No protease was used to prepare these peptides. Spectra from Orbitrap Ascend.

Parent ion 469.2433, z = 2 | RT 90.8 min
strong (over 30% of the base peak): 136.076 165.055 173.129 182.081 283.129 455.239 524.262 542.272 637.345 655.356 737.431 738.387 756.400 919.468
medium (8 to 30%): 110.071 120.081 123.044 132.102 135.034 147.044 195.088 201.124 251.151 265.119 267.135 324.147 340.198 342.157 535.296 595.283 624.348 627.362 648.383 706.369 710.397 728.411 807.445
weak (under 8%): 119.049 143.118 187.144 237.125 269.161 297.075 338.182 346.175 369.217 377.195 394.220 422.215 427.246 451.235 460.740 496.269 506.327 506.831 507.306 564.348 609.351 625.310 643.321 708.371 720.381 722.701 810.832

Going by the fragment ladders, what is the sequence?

Converting the precursor at m/z 469.2433 (2+) to neutral mass gives 936.472 Da.

b series, read from the N-terminus, beginning at a proton (1.007):
b2 195.088: +194.081 = maybe G + H; order not shown
b3 342.157: +147.069 = F
b4 455.239: +113.082 = L/I
b5 542.272: +87.033 = S
b6 655.356: +113.084 = L/I
b7 756.400: +101.044 = T
The gap from the last b ion to the whole peptide (MH+, less water) is 163.07, which corresponds to Y

The steps fix [194.081 Da]FLSLTY, where a mass stands for residues that they leave open. Leu and Ile weigh the same, so both are written L.

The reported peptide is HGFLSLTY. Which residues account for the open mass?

- HG: calculated 194.080, observed 194.081
The whole peptide comes to 936.471 Da, against 936.472 measured.

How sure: 0.99
Peak labels: 182.08 (y1+), 283.13 (y2+), 195.09 (b2+), 342.16 (b3+), 455.24 (b4+), 542.27 (b5+), 655.36 (b6+), 756.40 (b7+), 265.12 (y2-H2O+), 324.15 (b3-H2O+), 524.26 (b5-H2O+), 637.35 (b6-H2O+), 738.39 (b7-H2O+), 427.25 (a4+), 627.36 (a6+), 728.41 (a7+), 173.13 (internal LS-CO), 201.12 (internal LS), 110.07 (immonium H), 120.08 (immonium F), 136.08 (immonium Y)